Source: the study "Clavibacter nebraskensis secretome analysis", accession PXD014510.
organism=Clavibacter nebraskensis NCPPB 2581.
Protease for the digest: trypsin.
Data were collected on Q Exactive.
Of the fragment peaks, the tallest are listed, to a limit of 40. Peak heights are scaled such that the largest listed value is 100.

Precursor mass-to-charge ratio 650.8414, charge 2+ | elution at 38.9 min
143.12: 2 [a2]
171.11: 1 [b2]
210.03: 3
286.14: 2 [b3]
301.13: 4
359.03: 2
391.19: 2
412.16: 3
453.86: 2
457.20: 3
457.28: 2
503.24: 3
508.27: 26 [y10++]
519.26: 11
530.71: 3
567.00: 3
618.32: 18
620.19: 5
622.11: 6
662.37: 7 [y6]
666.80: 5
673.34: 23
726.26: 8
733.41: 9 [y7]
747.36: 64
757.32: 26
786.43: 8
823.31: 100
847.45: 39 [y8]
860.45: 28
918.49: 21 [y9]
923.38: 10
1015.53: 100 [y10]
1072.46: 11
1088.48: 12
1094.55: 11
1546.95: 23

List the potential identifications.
{"GLDPANASSDILK": 0.99}

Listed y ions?
y6, y7, y8, y9 and y10.